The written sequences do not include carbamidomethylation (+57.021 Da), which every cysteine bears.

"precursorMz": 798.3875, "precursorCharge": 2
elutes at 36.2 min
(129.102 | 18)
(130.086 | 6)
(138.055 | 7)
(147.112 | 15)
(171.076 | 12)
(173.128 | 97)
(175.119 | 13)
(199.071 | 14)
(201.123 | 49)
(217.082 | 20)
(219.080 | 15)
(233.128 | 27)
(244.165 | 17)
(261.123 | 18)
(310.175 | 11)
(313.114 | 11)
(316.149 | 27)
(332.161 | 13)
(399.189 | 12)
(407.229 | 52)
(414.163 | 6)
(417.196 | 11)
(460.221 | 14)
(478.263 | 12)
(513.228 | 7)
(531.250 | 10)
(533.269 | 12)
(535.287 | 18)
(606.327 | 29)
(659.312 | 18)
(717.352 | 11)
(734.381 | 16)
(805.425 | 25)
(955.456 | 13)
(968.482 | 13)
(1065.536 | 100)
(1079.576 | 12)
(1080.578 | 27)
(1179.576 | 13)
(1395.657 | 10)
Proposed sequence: TVDTNPYAQAGAPYK (high)
Elemental formula: C71H106N18O24
Calculated monoisotopic mass: 1594.7627 Da
Matched intensity: 81%
Bond coverage: 13 of 14
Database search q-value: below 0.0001
Precursor neutral mass: 1594.760 Da
Order not shown by the fragments: T1-V2
Matched peaks:
(129.102 | 18) "y1-H2O"
(130.086 | 6) "y1-NH3"
(138.055 | 7) "none"
(147.112 | 15) "y1"
(171.076 | 12) "none"
(173.128 | 97) "a2"
(175.119 | 13) "none"
(199.071 | 14) "internal-DT-H2O"
(201.123 | 49) "b2"
(217.082 | 20) "internal-DT"
(219.080 | 15) "none"
(233.128 | 27) "internal-PY-CO"
(244.165 | 17) "none"
(261.123 | 18) "internal-PY"
(310.175 | 11) "y2"
(313.114 | 11) "none"
(316.149 | 27) "b3"
(332.161 | 13) "internal-PYA"
(399.189 | 12) "b4-H2O"
(407.229 | 52) "y3"
(414.163 | 6) "none"
(417.196 | 11) "b4"
(460.221 | 14) "internal-PYAQ"
(478.263 | 12) "y4"
(513.228 | 7) "b5-H2O"
(531.250 | 10) "none"
(533.269 | 12) "y10^2+"
(535.287 | 18) "y5"
(606.327 | 29) "y6"
(659.312 | 18) "none"
(717.352 | 11) "y7-NH3"
(734.381 | 16) "y7"
(805.425 | 25) "y8"
(955.456 | 13) "none"
(968.482 | 13) "y9"
(1065.536 | 100) "y10"
(1079.576 | 12) "none"
(1080.578 | 27) "none"
(1179.576 | 13) "y11"
(1395.657 | 10) "y13"

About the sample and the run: The digestion used trypsin. Tandem mass spectra were obtained on Q Exactive.